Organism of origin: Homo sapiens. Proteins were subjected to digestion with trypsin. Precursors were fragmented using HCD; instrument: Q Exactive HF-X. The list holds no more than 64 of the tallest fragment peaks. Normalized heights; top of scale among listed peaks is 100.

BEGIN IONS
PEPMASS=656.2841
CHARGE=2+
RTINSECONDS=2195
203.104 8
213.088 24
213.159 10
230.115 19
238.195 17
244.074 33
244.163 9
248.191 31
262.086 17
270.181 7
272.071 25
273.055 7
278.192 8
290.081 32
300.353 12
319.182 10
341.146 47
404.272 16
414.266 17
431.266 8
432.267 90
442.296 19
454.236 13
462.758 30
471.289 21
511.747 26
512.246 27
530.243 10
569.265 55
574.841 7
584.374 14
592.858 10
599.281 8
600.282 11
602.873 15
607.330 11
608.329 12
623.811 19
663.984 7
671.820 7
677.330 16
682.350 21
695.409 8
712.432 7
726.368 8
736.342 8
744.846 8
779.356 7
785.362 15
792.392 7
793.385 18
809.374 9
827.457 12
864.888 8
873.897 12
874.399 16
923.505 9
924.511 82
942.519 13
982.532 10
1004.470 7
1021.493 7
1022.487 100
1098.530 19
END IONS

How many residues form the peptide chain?
11 residues long.

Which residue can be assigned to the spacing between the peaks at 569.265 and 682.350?
Observed 113.085, residue mass 113.084, matched to leucine or isoleucine (L/I).

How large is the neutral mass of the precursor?
It comes to 1310.554 Da, via (m/z − 1.00728) × 2.

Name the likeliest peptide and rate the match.
* EC(+57.02)PDQLGPS(+79.97)PK(+4.03) [0.99]

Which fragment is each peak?
y9 at 1022.487; y9-98 at 924.511; y5 at 569.265; internal PDQ at 341.146; b2 at 290.081; y2 at 248.191; y9-98(2+) at 462.758; y4 at 512.246; y9(2+) at 511.747; b2-18 at 272.071; internal PD at 213.088; y6 at 682.350; y5-98 at 471.289; y7-17 at 793.385; a2 at 262.086; y4-98 at 414.266; y6-98 at 584.374; y8-98 at 827.457; y9-18 at 1004.470; y7-18 at 792.392; y7-98 at 712.432